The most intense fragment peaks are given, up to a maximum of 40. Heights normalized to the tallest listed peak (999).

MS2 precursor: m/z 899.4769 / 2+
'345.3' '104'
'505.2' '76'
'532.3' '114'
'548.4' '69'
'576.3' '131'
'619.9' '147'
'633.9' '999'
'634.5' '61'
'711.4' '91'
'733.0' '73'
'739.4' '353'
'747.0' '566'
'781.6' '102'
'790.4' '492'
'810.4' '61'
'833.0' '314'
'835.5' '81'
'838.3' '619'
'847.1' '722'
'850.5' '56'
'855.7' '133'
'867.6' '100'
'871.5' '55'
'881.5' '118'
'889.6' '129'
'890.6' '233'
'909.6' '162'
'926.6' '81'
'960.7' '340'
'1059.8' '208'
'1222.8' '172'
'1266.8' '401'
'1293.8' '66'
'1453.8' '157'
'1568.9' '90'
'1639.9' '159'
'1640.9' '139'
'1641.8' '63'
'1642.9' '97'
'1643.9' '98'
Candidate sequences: {"[TMT6plex]-DC[Carbamidomethyl]AYVAK[TMT6plex]PESLS": "99%"}
Modified residues: a TMT 6/10/11-plex tag on the N-terminus, carbamidomethylation on C2 and a TMT 6/10/11-plex tag on K7
Precursor mass error: +0.5 ppm
Intensity explained: 78%
Bonds covered: 10 of 11
Protein: Isoform 2 of Calcium/calmodulin-dependent protein kinase type 1D (CAMK1D, Q8IU85-2)
Protein's organism: Homo sapiens
Explained peaks:
532.3: y5
889.6: y6 +K[TMT6plex]
960.7: y7 +A
1059.8: y8 +V
1222.8: y9 +Y
1293.8: y10 +A
1453.8: y11 +C[Carbamidomethyl]
345.3: b1 +[TMT6plex]-D
505.2: b2 +C[Carbamidomethyl]
576.3: b3 +A
739.4: b4 +Y
909.6: b6 +VA
1266.8: b7 +K[TMT6plex]
633.9: b7²⁺
747.0: b9²⁺ +PE
790.4: b10²⁺ +S
847.1: b11²⁺ +L
871.5: y6-H2O
548.4: a3
711.4: a4
810.4: a5
881.5: a6
838.3: b5 or b11-H2O²⁺
890.6: precursor-H2O²⁺

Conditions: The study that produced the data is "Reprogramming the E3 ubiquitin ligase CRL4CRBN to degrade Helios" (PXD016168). Taxon: Homo sapiens. Sample conditions: run type: fraction series; strain: Jurkat; material: cells; health: T-cell acute lymphoblastic leukemia cell line; time: 4 hours; tmt channels: vehicle (DMSO) x3, ALV1 1 µM, ALV2 1 µM; fraction: 11. enzyme=trypsin. MS2 spectra: CID, acquired on Orbitrap Fusion Lumos. Fragments were measured at unit resolution, so match them within 0.5 m/z.